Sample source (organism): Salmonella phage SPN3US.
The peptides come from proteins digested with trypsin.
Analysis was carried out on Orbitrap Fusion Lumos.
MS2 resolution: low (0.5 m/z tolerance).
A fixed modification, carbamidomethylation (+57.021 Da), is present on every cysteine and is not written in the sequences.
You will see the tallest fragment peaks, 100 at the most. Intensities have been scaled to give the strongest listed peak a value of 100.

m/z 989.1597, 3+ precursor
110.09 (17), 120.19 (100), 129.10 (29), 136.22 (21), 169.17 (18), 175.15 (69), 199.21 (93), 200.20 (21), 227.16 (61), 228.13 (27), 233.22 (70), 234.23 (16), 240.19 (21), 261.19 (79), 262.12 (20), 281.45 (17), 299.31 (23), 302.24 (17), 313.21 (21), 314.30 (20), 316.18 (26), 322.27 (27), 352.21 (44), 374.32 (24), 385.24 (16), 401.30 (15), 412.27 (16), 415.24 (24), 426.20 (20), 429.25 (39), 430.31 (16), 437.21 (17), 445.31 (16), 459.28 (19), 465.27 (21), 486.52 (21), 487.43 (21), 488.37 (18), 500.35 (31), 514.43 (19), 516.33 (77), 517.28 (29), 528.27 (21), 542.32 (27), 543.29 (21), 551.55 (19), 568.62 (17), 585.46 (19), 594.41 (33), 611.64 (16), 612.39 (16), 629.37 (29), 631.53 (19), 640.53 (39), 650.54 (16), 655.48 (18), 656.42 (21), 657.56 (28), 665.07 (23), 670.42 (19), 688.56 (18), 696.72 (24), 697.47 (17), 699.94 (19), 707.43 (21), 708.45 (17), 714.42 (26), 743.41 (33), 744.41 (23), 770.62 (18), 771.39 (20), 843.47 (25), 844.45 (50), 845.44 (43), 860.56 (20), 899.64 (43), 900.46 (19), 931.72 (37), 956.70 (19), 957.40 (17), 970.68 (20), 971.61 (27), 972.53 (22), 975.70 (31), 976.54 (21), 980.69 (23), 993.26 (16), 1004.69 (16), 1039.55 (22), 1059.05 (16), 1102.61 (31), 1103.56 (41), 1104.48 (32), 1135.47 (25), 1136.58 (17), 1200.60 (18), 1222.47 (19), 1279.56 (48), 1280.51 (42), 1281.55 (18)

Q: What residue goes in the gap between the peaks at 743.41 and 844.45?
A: Difference 101.04, in line with threonine (T) (residue mass 101.05).

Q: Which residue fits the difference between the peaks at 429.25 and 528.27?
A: The gap equals 99.02 and corresponds to valine (V), which has a residue mass of 99.07.

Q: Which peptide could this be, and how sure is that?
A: LLSDVQGEKIDEVFIGSCMTNIGHFR, high

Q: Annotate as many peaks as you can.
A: 120.19 imm. F; 199.21 a(2); 516.33 y(4); 175.15 y(1); 227.16 b(2); 844.45 y(7); 1279.56 y(11); 1280.51 y(11) isotope; 640.53 y(11) 2+; 429.25 b(4); 743.41 y(6); 975.70 y(8); 500.35 a(5); 629.37 y(5); 517.28 y(4) isotope; 322.27 y(2); 542.32 b(10) 2+; 1135.47 y(9); 976.54 y(8) isotope; 528.27 b(5); 656.42 b(6); 1222.47 y(10); 459.28 y(3); 770.62 y(13) 2+; 1136.58 y(9) isotope; 110.09 imm. H; 401.30 a(4)

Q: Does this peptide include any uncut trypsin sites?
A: Cleavage did not occur after K9; the total is 1.

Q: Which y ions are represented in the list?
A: y1, y2, y3, y4, y5, y6, y7, y8, y9, y10, y11 and y13.

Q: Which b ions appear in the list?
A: b2, b4, b5, b6 and b10.

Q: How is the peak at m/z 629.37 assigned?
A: The signal at m/z 629.37 corresponds to y(5), namely the last 5 residues (IGHFR), charge 1+.